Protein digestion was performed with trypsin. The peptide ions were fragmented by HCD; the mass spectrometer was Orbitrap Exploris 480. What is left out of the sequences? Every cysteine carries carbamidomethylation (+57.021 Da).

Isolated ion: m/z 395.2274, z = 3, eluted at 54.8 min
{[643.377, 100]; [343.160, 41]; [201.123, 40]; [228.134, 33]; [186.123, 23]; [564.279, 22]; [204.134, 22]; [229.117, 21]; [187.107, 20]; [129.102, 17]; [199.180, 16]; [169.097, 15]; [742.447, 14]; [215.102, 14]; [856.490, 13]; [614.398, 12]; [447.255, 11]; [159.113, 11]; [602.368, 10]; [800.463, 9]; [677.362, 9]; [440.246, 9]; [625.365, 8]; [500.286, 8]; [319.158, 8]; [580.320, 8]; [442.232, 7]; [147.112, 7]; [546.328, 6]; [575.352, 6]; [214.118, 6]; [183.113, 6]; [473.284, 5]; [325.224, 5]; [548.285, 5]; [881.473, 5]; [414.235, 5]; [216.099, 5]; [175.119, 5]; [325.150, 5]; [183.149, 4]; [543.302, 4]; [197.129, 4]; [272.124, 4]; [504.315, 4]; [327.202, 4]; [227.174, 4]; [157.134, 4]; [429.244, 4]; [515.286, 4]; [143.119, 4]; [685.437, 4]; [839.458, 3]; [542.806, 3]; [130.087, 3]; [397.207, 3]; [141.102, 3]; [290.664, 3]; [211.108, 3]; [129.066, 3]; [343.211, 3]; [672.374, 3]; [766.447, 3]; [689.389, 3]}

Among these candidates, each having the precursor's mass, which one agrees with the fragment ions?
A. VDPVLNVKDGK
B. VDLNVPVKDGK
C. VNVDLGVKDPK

Answer: B
b and y ions matched: 7 for A, 11 for B and 4 for C.

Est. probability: 0.99
Peaks accounted for: 129.102 = y1-H2O, 130.087 = y1-NH3, 147.112 = y1, 186.123 = y2-H2O, 187.107 = a2, 204.134 = y2, 215.102 = b2, 319.158 = y3, 325.224 = internal PVK, 327.202 = internal LNV, 343.160 = internal DLN, 414.235 = a4, 429.244 = y4-H2O, 440.246 = internal PVKD, 442.232 = b4, 447.255 = y4, 542.806 = y10 2+, 546.328 = y5, 625.365 = y6-H2O, 643.377 = y6, 742.447 = y7, 839.458 = y8-NH3, 856.490 = y8